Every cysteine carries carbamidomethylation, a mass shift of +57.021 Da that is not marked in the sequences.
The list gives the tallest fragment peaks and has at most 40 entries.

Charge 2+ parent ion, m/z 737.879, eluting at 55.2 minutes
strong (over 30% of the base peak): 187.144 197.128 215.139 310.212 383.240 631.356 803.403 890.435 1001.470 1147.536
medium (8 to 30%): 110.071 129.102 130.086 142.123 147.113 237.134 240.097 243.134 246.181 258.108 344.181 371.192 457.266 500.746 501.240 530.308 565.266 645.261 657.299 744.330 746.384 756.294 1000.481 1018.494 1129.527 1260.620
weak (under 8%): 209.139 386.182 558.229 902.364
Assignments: y1 147.11; y2 246.18; y3 383.24; y4 530.31; y5 631.36; y6 746.38; y7 803.40; y8 890.44; y9 1018.49; y10 1147.54; y11 1260.62; b2 215.14; b4 457.27; y1-H2O 129.10; y1-NH3 130.09; y9-H2O 1000.48; y9-NH3 1001.47; y9-H2O++ 500.75; y9-NH3++ 501.24; y10-H2O 1129.53; y10-H2O++ 565.27; b2-H2O 197.13; b3-H2O 310.21; a2 187.14; int(HV-CO) 209.14; int(HV) 237.13; int(EQ-H2O) 240.10; int(IE) 243.13; int(EQ) 258.11; int(TIE) 344.18; int(IEQ) 371.19; int(TFH) 386.18; Imm-H 110.07
Candidate: ITIEQSGDTFHVK [99%]
Calculated mass: 1473.7464 Da | Bonds covered: 11 of 12 | Source protein: Cellular retinoic acid-binding protein 1 (IGFBP, W8FWJ4) | Location: 39-51 | Protein's organism: Dicentrarchus labrax | Residues the ladder does not order: I1-T2

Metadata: Species of origin: Dicentrarchus labrax. Sample conditions: material: liver; time: 85 days of feeding. Protease used: trypsin. The instrument was Q Exactive.